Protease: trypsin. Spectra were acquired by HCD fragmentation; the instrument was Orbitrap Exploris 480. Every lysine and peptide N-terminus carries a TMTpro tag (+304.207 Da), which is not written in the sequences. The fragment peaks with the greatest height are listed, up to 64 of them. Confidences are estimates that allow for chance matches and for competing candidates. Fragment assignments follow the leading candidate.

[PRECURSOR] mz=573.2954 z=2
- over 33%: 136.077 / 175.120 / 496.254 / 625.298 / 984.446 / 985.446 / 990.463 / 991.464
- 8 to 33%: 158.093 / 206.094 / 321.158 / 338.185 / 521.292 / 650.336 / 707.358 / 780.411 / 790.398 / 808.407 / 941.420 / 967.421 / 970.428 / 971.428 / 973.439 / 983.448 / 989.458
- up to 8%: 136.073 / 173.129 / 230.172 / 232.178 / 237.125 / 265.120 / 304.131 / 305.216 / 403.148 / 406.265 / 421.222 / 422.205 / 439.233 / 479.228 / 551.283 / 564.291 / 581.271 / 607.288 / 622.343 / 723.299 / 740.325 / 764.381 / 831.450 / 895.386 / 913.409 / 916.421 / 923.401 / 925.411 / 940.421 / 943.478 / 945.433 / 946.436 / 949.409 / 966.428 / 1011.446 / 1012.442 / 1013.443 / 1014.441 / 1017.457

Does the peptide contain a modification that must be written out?
No.

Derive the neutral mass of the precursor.
Taking the proton mass 1.00728 off the m/z and then multiplying by 2 gives 1144.576 Da.

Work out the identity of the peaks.
175.120: y1 +R, 338.185: y2 +Y, 439.233: y3 +T, 496.254: y4 +G, 625.298: y5 +E, 740.325: y6 +D, 406.265: b1 +T, 521.292: b2 +D, 650.336: b3 +E, 707.358: b4 +G, 808.407: b5 +T, 158.093: y1-NH3, 321.158: y2-NH3, 421.222: y3-H2O, 422.205: y3-NH3, 479.228: y4-NH3, 607.288: y5-H2O, 723.299: y6-NH3, 790.398: b5-H2O, 622.343: a3, 780.411: a5, 564.291: p-H2O(2+), 237.125: internal TY-CO, 265.120: internal TY, 403.148: internal DEGT, 136.077: Y immonium, 305.216: whole tag

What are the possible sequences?
- TDEGTYR (almost certain)